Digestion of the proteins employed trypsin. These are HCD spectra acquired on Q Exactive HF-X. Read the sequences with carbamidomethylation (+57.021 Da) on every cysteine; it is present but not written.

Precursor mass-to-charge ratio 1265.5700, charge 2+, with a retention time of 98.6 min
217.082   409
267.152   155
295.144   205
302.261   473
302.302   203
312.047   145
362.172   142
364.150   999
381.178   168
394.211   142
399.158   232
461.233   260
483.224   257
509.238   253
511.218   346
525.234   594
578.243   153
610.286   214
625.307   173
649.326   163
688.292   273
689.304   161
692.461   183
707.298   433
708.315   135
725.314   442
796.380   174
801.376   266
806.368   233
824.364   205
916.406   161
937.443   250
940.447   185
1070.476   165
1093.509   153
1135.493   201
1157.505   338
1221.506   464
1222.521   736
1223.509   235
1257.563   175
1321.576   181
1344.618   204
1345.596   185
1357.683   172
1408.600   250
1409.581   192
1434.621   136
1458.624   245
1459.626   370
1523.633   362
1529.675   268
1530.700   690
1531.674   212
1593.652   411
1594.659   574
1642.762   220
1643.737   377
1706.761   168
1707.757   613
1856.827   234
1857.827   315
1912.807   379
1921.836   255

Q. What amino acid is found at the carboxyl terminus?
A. It is lysine (K).

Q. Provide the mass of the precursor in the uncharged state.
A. The expression (m/z − 1.00728) × 2 evaluates to 2529.125 Da.

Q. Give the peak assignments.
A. y3+ +SM[+15.9949]K 381.18, y5+ +GS 525.23, y6+ +Y 688.29, y7+ +L 801.38, y8+ +D 916.41, y11+ +SAM[+15.9949] 1221.51, y16+ 1706.76, b2+ +SE 217.08, b3+ +F 364.15, b4+ +F 511.22, b5+ +V 610.29, b6+ +D 725.31, y5-CH4SO+ 461.23, y10-CH4SO+ 1070.48, y11-CH4SO+ 1157.51, y15-CH4SO+ 1529.68, y16-CH4SO+ 1642.76, b6-H2O+ 707.30, b7-H2O+ 806.37, a4+ 483.22, internal FVD 362.17, internal FFV 394.21, internal FFVD 509.24

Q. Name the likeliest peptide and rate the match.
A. SEFFVDVLADSVSAM[+15.9949]DLYGSSM[+15.9949]K - 0.99